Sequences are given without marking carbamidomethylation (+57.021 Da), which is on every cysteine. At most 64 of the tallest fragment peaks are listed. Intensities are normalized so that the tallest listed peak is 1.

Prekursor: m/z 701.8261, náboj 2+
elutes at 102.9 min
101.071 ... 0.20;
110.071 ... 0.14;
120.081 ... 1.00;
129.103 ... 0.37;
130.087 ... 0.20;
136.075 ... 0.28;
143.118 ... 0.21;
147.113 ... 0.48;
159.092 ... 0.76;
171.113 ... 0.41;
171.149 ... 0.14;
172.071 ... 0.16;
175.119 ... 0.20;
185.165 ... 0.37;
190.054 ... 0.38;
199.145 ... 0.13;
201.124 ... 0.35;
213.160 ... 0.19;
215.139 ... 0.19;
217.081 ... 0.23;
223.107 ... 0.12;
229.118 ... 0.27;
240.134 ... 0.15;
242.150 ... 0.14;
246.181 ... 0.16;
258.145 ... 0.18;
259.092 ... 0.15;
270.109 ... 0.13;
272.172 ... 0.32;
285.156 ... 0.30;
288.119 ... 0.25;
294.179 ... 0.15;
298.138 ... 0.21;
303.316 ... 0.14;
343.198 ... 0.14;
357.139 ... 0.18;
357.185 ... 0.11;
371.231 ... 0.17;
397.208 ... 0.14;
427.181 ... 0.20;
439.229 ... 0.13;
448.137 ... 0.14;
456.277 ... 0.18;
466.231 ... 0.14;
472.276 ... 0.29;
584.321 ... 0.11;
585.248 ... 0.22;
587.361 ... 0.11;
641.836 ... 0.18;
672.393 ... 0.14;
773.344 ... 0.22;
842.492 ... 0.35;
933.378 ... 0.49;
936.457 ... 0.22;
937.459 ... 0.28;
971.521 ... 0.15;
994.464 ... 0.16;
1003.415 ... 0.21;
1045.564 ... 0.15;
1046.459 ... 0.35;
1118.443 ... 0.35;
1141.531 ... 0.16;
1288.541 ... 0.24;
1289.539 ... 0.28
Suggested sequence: IGWLCGYDGSFK
ID confidence: almost certain
Runners-up: none close
Mods: only the fixed ones
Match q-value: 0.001
Termini: one end was not made by the enzyme
Order taken from the database: G6-S10
Fragment matches: 120.081 (Imm-F), 129.103 (y1-H2O+), 130.087 (y1-NH3+), 136.075 (Imm-Y), 143.118 (a2+), 147.113 (y1+), 159.092 (Imm-W), 171.113 (b2+), 294.179 (y2+), 357.185 (b3+), 773.344 (y7+), 933.378 (y8+), 1046.459 (y9+), 1289.539 (y11+)

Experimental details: The protein sample was treated with trypsin for digestion. Peptides were fragmented with HCD.